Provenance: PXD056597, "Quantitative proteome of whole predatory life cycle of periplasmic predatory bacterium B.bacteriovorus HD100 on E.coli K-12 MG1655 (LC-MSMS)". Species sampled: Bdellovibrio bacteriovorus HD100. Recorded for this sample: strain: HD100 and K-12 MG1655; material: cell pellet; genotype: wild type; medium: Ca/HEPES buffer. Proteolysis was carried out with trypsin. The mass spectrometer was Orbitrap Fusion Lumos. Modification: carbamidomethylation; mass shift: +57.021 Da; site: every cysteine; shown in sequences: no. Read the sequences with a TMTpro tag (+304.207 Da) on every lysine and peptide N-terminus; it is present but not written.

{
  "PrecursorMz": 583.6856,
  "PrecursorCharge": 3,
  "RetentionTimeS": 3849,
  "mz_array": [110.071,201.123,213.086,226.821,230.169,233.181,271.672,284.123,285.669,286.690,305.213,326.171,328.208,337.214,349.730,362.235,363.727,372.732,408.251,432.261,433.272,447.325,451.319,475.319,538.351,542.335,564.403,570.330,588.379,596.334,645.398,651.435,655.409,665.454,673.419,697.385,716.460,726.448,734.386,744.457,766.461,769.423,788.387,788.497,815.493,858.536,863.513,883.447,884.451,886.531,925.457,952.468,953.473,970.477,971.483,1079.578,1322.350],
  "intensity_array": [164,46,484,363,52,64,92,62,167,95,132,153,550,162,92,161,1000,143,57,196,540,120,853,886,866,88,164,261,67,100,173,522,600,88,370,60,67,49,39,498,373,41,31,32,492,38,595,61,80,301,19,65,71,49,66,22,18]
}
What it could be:
  GLPTAAAPDLSK (confidence 99%)
Mods: only the fixed ones
Elemental formula: C66[13C]14H135N15[15N]4O23
Backbone bonds with an ion: 10 of 11
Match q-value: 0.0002
From protein: Penicillin-binding protein 1A (mrcA, Q6MRC8)
Protein positions: 469-480
Protein's organism: Bdellovibrio bacteriovorus
Observed mass: 1748.035 Da
Residues whose order the peaks leave open: P3-T4
Fragment ions: y1 = 451.319, y2 = 538.351, y3 = 651.435, y4 = 766.461, y5 = 863.513, y5^2 = 432.261, b1 = 362.235, b2 = 475.319, b4 = 673.419, b5 = 744.457, b6 = 815.493, b7 = 886.531, b4-H2O = 655.409, b5-H2O = 726.448, a2 = 447.325, a5 = 716.460, a7 = 858.536, LS internal = 201.123, PD internal = 213.086, APD internal = 284.123, PDL internal = 326.171, intact tag = 305.213
Looks chimeric with: QYTADSLTLK [z=3] - y2 = 564.403, b2 = 596.334, y3 = 665.454, b3 = 697.385, b5 = 883.447, b6 = 970.477